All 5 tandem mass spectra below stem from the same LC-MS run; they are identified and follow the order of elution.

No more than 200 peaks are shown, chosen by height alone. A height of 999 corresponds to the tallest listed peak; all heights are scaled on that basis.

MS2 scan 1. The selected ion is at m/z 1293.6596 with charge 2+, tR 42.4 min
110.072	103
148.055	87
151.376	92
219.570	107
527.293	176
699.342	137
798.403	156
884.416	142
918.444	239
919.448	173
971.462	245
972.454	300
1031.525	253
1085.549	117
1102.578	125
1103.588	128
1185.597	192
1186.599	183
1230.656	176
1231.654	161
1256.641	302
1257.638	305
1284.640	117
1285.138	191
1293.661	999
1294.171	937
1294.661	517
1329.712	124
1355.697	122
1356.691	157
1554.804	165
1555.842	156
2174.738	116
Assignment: KEITTSEEIAQVATISANGDSHVGK via the M+1 peak
Conf.: very likely
Alternatives: nothing close
Modifications: none | Monoisotopic mass: 2584.2980 Da | Matched intensity: 49% | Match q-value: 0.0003 | Taxon: Saccharomyces cerevisiae
Ion assignments: 527.293: y5, 699.342: y7 +GD, 884.416: y9 +AN, 971.462: y10 +S, 1185.597: y12 +TI, 1256.641: y13 +A, 1355.697: y14 +V, 1554.804: y16 +AQ, 918.444: b8, 1031.525: b9 +I, 1102.578: b10 +A, 1329.712: b12 +QV, 1085.549: b10-NH3, 1284.640: precursor-NH3 2+, 110.072: imm(H), 919.448: b8 isotope, 1103.588: b10 isotope, 1186.599: y12 isotope, 1257.638: y13 isotope, 1285.138: precursor-NH3 2+ isotope, 1356.691: y14 isotope

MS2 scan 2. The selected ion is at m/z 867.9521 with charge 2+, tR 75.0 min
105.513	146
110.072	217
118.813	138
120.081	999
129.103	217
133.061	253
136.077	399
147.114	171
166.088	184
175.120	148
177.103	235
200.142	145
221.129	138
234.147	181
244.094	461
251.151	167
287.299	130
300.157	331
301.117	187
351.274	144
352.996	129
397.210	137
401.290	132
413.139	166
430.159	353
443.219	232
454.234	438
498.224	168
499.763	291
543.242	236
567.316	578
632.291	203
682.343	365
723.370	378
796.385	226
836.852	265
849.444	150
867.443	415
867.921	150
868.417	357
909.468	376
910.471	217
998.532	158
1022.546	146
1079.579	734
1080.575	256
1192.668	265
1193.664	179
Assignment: DQGELIGILNN(+0.98)LGYSK
Conf.: very likely
Alternatives: nothing close
Modifications: deamidation on N11 | Monoisotopic mass: 1733.8836 Da | Precursor error: +3.5 ppm | Matched intensity: 52% | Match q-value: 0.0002 | Taxon: Saccharomyces cerevisiae
Ion assignments: 147.114: y1 +K, 234.147: y2 +S, 397.210: y3 +Y, 454.234: y4 +G, 567.316: y5 +L, 682.343: y6 +N(+0.98), 796.385: y7 +N, 909.468: y8 +L, 1022.546: y9 +I, 1079.579: y10 +G, 1192.668: y11 +I, 244.094: b2 +DQ, 301.117: b3 +G, 430.159: b4 +E, 543.242: b5 +L, 129.103: y1-H2O, 413.139: b4-NH3, 300.157: internal GEL, 136.077: imm(Y), 910.471: y8 isotope, 1080.575: y10 isotope, 1193.664: y11 isotope

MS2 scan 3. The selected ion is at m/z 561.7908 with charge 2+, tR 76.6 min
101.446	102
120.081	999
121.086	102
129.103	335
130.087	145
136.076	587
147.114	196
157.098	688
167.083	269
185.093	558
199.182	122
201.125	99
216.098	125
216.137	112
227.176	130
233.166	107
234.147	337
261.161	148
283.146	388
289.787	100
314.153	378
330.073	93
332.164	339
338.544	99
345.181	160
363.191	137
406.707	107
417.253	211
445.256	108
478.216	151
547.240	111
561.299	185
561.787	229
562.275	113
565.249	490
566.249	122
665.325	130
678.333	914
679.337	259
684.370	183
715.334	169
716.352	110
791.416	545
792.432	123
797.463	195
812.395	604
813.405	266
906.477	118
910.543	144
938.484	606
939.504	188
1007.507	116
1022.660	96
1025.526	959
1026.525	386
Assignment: PSFILSDESK
Conf.: near certain
Alternatives: nothing close
Modifications: none | Monoisotopic mass: 1121.5605 Da | Precursor error: +5.9 ppm | Matched intensity: 69% | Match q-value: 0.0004 | Taxon: Saccharomyces cerevisiae | Termini: one end was not made by the enzyme
Ion assignments: 147.114: y1 +K, 234.147: y2 +S, 363.191: y3 +E, 478.216: y4 +D, 565.249: y5 +S, 678.333: y6 +L, 791.416: y7 +I, 938.484: y8 +F, 1025.526: y9 +S, 185.093: b2 +PS, 332.164: b3 +F, 129.103: y1-H2O, 130.087: y1-NH3, 216.137: y2-H2O, 345.181: y3-H2O, 547.240: y5-H2O, 1007.507: y9-H2O, 167.083: b2-H2O, 314.153: b3-H2O, 157.098: a2, 561.787: precursor 2+, 199.182: internal IL-CO, 201.125: internal LS, 227.176: internal IL, 233.166: internal FI-CO, 261.161: internal FI, 120.081: imm(F), 121.086: imm(F) isotope, 566.249: y5 isotope, 679.337: y6 isotope, 1026.525: y9 isotope

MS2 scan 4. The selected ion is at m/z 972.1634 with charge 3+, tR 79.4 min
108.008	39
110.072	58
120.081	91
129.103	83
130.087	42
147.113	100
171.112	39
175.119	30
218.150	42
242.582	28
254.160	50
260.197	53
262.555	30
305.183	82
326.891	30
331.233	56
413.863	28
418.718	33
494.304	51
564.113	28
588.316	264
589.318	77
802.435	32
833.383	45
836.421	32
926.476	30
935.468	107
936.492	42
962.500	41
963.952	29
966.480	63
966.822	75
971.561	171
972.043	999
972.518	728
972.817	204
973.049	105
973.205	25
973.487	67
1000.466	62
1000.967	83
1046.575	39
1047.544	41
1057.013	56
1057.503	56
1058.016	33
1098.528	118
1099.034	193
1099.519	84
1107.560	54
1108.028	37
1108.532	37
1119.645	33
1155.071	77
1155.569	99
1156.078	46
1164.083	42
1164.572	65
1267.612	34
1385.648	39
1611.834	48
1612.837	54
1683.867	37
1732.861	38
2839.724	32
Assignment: PRPNEELVFGQTFTDHMLTIPWSAK
Conf.: very likely
Alternatives: nothing close
Modifications: none | Monoisotopic mass: 2913.4483 Da | Precursor error: +6.9 ppm | Matched intensity: 34% | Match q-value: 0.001 | Taxon: Saccharomyces cerevisiae
Ion assignments: 147.113: y1 +K, 218.150: y2 +A, 305.183: y3 +S, 588.316: y5 +PW, 802.435: y7 +TI, 1046.575: y9 +ML, 254.160: b2 +PR, 836.421: b7, 418.718: b7 2+, 1000.466: b17 2+, 1057.013: b18 2+ +L, 1164.083: b20 2+ +TI, 129.103: y1-H2O, 130.087: y1-NH3, 1098.528: b19-H2O 2+, 1099.034: b19-NH3 2+, 1155.071: b20-H2O 2+, 966.480: precursor-NH3 3+, 110.072: imm(H), 120.081: imm(F), 589.318: y5 isotope, 966.822: precursor-NH3 3+ isotope, 1000.967: b17 2+ isotope, 1155.569: b20-H2O 2+ isotope, 1156.078: b20-H2O 2+ 2nd isotope

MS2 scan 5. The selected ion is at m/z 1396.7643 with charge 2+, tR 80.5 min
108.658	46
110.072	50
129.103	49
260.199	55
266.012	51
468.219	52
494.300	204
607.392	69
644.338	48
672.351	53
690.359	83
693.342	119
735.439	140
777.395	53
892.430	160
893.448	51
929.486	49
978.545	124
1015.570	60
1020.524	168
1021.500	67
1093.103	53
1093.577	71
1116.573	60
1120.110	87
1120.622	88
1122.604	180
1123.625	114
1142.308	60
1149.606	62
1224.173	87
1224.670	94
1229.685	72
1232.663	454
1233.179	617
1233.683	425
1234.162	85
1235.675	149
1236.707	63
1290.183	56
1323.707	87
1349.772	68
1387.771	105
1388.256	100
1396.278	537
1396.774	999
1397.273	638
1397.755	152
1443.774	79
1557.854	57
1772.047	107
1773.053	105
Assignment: VIDPQHSDKPNVLILGSGWGAISFLK via the M+1 peak
Conf.: near certain
Alternatives: nothing close
Modifications: none | Monoisotopic mass: 2790.5068 Da | Matched intensity: 36% | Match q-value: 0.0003 | Taxon: Saccharomyces cerevisiae
Ion assignments: 260.199: y2 +LK, 494.300: y4 +SF, 607.392: y5 +I, 735.439: y7 +GA, 978.545: y9 +GW, 1122.604: y11 +GS, 1235.675: y12 +L, 1772.047: y17, 1120.110: y21 2+, 1232.663: y23 2+ +PQ, 1290.183: y24 2+ +D, 690.359: b6, 777.395: b7 +S, 892.430: b8 +D, 1020.524: b9 +K, 1443.774: b13, 1149.606: b22 2+, 129.103: y1-H2O, 1224.173: y23-NH3 2+, 672.351: b6-H2O, 1387.771: precursor-NH3 2+, 110.072: imm(H), 1224.670: y23-NH3 2+ isotope, 1773.053: y17 isotope

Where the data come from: Source species: Saccharomyces cerevisiae. Sample details: material: mitochondria; genotype: fmp40 deletion; method: Orbitrap Exploris 480, DDA positive mode. Digestion protease: trypsin. The fragmentation method was HCD.